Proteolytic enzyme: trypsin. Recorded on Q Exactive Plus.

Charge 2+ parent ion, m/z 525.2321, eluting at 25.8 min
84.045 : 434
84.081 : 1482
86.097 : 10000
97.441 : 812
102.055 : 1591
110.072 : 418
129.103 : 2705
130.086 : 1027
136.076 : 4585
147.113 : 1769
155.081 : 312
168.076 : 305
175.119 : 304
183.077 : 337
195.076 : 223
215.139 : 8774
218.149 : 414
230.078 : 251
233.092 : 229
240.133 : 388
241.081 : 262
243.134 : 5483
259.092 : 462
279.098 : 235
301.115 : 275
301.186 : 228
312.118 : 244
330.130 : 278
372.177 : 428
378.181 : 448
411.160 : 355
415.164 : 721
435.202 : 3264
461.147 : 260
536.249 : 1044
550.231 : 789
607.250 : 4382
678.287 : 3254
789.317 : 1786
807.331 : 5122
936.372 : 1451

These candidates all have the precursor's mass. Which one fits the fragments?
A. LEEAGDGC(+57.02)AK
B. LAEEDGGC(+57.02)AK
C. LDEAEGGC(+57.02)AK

A = LEEAGDGC(+57.02)AK.

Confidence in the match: 0.99
Matched peaks: 147.113 y1; 218.149 y2; 378.181 y3; 435.202 y4; 550.231 y5; 607.250 y6; 678.287 y7; 807.331 y8; 936.372 y9; 243.134 b2; 372.177 b3; 129.103 y1-H2O; 130.086 y1-NH3; 789.317 y8-H2O; 215.139 a2; 230.078 internal GDG; 241.081 internal EE-H2O; 259.092 internal EE; 301.115 internal AGDG; 312.118 internal EEA-H2O; 330.130 internal EEA; 84.045 imm. E-H2O; 84.081 imm. K-NH3; 86.097 imm. L/I; 102.055 imm. E